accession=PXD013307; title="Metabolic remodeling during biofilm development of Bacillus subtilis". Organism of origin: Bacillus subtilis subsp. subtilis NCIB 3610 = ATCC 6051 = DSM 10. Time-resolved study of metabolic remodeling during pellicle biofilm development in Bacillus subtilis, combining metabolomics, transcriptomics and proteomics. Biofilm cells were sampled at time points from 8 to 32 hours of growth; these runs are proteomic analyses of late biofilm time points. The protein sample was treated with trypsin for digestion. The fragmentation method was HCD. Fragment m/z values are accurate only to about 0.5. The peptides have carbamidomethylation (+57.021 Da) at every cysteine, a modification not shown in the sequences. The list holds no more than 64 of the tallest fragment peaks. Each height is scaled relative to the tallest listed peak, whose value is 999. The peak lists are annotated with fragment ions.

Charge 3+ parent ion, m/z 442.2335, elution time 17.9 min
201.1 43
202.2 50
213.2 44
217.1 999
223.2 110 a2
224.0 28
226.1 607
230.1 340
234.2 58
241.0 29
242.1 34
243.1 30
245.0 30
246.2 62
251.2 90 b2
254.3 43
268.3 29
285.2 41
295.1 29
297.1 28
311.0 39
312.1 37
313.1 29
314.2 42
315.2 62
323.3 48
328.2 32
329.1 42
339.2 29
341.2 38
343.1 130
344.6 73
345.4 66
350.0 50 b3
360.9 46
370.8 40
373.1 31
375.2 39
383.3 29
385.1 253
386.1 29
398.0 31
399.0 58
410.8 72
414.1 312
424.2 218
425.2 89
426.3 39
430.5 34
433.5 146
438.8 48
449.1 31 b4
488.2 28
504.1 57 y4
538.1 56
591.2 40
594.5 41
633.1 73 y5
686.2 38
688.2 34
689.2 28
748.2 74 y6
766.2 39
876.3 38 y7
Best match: HIVVKDEEEAR, probability 0.90
Backbone bonds with an ion: 6 of 10
Protein match: Putative peptidyl-prolyl cis-trans isomerase YacD (yacD, P37566)
Position in protein: 161-171
Taxon: Bacillus subtilis
Order not fixed by the main ion series: H1-I2, E8-R11